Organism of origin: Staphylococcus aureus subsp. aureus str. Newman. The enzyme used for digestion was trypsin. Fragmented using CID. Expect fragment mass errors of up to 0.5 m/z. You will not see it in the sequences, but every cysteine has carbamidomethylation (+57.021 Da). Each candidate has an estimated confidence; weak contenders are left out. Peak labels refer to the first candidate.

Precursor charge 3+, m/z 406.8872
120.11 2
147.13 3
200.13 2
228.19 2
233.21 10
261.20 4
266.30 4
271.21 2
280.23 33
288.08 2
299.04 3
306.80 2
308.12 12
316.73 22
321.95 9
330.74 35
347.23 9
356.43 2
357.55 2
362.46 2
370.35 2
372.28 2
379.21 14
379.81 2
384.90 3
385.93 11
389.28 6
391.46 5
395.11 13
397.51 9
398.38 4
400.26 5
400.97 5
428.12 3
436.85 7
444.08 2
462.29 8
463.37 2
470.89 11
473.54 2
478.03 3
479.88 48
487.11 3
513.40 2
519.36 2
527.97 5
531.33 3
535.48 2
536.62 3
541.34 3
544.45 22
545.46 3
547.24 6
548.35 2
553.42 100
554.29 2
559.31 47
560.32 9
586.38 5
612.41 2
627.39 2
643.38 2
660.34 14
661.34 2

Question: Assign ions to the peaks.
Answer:
553.42 y9^2
479.88 y8^2
559.31 y5
330.74 b5^2
280.23 y5^2
544.45 y9-H2O^2
660.34 b5
379.21 b6^2
470.89 y8-H2O^2
233.21 a2
321.95 b5-H2O^2
560.32 y5 isotope
347.23 y3
462.29 y4
436.85 b7^2
389.28 a3
400.26 b3-NH3
261.20 b2
531.33 b4
147.13 y1
120.11 F immonium
661.34 b5 isotope
228.19 y2-H2O
463.37 y4 isotope

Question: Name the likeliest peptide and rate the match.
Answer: {"LFRNEPDTVK": 0.99}

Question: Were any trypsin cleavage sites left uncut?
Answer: 1 (after R3).

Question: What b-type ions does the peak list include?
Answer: b2, b4, b5, b6 and b7.

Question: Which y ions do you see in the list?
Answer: y1, y3, y4, y5, y8 and y9.